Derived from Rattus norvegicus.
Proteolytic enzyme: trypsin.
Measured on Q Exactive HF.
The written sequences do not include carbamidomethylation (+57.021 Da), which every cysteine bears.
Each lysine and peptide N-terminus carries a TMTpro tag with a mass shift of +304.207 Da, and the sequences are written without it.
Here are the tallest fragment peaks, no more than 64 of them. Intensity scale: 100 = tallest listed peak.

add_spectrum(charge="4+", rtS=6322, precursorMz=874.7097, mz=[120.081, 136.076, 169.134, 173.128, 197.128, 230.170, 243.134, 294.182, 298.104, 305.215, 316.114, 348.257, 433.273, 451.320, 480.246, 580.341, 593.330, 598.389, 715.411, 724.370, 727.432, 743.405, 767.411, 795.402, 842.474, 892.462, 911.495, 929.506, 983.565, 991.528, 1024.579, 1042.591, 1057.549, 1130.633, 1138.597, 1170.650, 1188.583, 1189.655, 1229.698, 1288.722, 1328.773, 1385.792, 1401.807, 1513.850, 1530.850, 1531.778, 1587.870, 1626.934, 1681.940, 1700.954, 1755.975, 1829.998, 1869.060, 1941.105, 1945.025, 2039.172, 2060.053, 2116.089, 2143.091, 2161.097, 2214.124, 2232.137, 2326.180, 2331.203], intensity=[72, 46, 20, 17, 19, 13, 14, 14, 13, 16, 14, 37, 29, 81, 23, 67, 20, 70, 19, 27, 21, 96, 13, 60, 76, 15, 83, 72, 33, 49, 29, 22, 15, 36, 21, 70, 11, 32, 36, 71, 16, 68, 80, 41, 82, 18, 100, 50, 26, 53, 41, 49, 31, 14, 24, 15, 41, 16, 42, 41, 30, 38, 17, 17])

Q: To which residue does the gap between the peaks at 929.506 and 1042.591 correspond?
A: That is a gap of 113.085, so it matches leucine or isoleucine (L/I) (residue mass 113.084).

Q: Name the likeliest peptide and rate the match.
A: QFYVSIQPPVGELMAPVFMSENEFK [99%]

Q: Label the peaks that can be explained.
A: Imm-F = 120.081; Imm-Y = 136.076; int(PPV) = 294.182; cleaved tag = 305.215; b_1+ = 433.273; y_1+ = 451.320; int(PPVGE) = 480.246; b_2+ = 580.341; int(PPVGEL) = 593.330; y_2+ = 598.389; a_3+ = 715.411; y_3+ = 727.432; b_3+ = 743.405; b_4+ = 842.474; b_5-H2O+ = 911.495; b_5+ = 929.506; b_6-H2O+ = 1024.579; b_6+ = 1042.591; y_6+ = 1057.549; b_7+ = 1170.650; y_7+ = 1188.583; y_10+ = 1531.778; y_18+ = 2326.180